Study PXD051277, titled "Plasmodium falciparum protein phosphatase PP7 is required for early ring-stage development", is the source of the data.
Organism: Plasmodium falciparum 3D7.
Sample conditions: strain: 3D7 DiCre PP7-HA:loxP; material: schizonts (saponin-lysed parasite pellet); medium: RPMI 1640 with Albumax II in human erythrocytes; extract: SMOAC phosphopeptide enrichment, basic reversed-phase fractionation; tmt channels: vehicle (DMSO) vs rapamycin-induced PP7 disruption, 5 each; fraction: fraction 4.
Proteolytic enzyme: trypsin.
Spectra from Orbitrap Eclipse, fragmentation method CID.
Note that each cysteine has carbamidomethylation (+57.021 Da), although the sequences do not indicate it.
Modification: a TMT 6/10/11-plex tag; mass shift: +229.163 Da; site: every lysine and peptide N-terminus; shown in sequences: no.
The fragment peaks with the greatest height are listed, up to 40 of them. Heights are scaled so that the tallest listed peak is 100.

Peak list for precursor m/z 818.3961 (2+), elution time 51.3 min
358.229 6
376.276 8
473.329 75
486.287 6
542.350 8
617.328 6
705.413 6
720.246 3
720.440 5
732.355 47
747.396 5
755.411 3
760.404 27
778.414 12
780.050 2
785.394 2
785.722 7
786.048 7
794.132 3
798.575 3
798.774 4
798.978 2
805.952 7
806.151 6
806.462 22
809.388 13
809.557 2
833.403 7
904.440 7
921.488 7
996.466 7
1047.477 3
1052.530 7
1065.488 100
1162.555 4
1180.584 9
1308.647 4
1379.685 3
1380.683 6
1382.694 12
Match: QQMDTYS(+79.97)PK (99%)
Modified residues: phosphorylation on S7; Formula: C62[13C]8H113N14[15N]2O24PS; Error: -0.3 ppm; Intensity explained: 72%; Protein match: Uncharacterized protein (PF3D7_1248700, Q8I4U7); Neutral mass: 1634.778 Da; Order not shown by the fragments: none
Peak identities: 358.229 b1+; 376.276 y1+; 473.329 y2+; 486.287 b2+; 542.350 y3-H3PO4+; 617.328 b3+; 705.413 y4-H3PO4+; 732.355 b4+; 806.462 y5-H3PO4+; 809.388 prec-H2O++; 833.403 b5+; 904.440 y5+; 921.488 y6-H3PO4+; 996.466 b6+; 1052.530 y7-H3PO4+; 1065.488 b7-H3PO4+; 1180.584 y8-H3PO4+